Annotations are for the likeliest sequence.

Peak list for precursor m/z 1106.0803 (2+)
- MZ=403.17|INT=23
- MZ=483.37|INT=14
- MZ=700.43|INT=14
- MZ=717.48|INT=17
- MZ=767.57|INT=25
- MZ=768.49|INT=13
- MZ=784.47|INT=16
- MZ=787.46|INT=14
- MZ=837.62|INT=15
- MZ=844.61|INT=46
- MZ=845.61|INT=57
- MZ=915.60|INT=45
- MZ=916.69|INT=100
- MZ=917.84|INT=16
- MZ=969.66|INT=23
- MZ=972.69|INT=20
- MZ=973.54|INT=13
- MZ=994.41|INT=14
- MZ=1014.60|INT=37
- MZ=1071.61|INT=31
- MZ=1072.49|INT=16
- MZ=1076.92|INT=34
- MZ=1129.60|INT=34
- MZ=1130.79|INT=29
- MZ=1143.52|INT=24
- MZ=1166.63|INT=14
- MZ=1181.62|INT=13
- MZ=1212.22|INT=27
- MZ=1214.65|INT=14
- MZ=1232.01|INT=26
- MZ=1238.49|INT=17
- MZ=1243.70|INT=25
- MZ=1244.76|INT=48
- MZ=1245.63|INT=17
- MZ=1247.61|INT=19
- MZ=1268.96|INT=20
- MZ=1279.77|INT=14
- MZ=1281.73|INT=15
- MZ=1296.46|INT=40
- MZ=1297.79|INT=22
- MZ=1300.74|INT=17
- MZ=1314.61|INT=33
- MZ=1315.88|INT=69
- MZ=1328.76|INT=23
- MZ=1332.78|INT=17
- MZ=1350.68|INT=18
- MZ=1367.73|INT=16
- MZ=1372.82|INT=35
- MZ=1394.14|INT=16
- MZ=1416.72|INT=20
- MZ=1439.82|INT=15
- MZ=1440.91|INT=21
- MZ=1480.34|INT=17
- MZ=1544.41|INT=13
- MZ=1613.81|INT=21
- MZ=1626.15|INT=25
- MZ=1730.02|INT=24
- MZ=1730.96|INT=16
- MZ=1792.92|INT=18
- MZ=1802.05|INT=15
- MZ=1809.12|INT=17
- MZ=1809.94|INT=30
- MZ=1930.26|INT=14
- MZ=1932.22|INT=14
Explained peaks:
403.17: y_3
767.57: b_7-NH3
768.49: b_7-NH3 isotope
784.47: b_7
787.46: y_7
844.61: y_8
915.60: y_9
1014.60: y_10
1129.60: y_11
1130.79: y_11 isotope
1243.70: y_12
1279.77: b_12-NH3
1296.46: b_12
1314.61: y_13
1350.68: b_13-NH3
1367.73: b_13
1809.12: b_18
Proposed sequence: [+57.0215]-ALINADELANDVAGAEALLDR (0.50); else ALINADE[+57.0215]LANDVAGAEALLDR (0.35)
Protein match: Spectrin alpha chain, non-erythrocytic 1 (Sptan1, P16546)
Species: Mus musculus
Measured neutral mass: 2210.146 Da

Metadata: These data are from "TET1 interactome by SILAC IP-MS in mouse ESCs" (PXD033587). Organism of origin: Mus musculus. The sample: material: embryonic stem cells; silac mix: empty vector IP (light) vs Tet1 FLAG IP (heavy). Digestion enzyme: trypsin. Instrument: LTQ Orbitrap Velos, CID. MS2 resolution: low (0.5 m/z tolerance).